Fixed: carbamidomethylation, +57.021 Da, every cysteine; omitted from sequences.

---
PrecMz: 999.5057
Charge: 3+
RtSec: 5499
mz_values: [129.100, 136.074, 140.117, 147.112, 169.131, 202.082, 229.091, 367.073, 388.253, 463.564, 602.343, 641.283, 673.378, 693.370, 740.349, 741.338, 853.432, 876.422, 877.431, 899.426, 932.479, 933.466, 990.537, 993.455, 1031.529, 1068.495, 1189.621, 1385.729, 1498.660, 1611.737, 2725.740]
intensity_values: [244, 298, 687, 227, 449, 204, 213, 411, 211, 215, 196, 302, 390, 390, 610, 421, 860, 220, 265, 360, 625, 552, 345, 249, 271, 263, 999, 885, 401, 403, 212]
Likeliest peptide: LSSTHDVISQNNSDLPVGTVCVADVQLK
Certainty: fairly confident, 90%
Mods: only the fixed ones
Elemental formula: C126H210N36O46S
Error: +1.1 ppm
Intensity explained: 60%
Measured neutral mass: 2995.495 Da
Ions assigned: y1-18 = 129.100, y1 = 147.112, NS internal = 202.082, NN internal = 229.091, y3 = 388.253, y5 = 602.343, b6 = 641.283, y6 = 673.378, y13^2 = 693.370, b7 = 740.349, b8 = 853.432, y8 = 932.479, y9 = 1031.529, y11 = 1189.621, y13 = 1385.729, b14 = 1498.660, b15 = 1611.737

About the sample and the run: Experimental condition: organism: Nicotiana benthamiana. The digest was prepared with trypsin. Spectra were acquired by HCD fragmentation; the instrument was Orbitrap Exploris 480.